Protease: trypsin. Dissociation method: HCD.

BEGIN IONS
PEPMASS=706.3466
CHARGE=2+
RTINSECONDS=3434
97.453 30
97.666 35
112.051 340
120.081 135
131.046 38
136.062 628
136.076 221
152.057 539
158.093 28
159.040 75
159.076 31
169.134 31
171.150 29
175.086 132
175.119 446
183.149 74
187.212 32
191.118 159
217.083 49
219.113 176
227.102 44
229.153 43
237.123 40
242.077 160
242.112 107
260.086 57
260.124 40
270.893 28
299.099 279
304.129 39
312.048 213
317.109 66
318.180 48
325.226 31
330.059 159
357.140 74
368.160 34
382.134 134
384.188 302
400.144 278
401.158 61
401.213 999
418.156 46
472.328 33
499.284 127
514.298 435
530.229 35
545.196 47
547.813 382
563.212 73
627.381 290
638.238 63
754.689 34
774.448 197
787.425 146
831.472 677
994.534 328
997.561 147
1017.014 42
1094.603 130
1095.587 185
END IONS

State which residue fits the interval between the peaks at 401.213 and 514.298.
Between the peaks lies a gap of 113.085, matching leucine or isoleucine (L/I), for which the residue mass is 113.084.

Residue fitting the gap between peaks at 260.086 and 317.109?
The separation is 57.023, consistent with glycine (G) at residue mass 57.021.

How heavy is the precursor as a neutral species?
(m/z − 1.00728) × 2 = 1410.679 Da.

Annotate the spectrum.
y1 +R at 175.119; y3 +PE at 401.213; y4 +L at 514.298; y5 +L at 627.381; y6 +F at 774.448; y7 +G at 831.472; y8 +Y at 994.534; y9 +T at 1095.587; b1 +(carb)-D at 159.040; b2 +T at 260.086; b3 +G at 317.109; b4 +T at 418.156; b6 +YG at 638.238; y1-NH3 at 158.093; y3-NH3 at 384.188; b2-H2O at 242.077; b3-H2O at 299.099; b4-H2O at 400.144; b5-H2O at 563.212; a1 at 131.046; internal TG at 159.076; internal PE at 227.102; internal TGT-H2O at 242.112; internal TGT at 260.124; internal GFL at 318.180; internal YGF at 368.160; imm. F at 120.081; imm. Y at 136.076

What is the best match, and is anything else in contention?
(carb)-DTGTYGFLLPER (confidence 0.99)

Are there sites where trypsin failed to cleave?
Zero.

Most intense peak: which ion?
m/z 401.213 is due to y3, that is, the last 3 residues (PER), charge 1+.

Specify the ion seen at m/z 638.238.
m/z 638.238, ion b6, the first 6 residues (DTGTYG), charge 1+.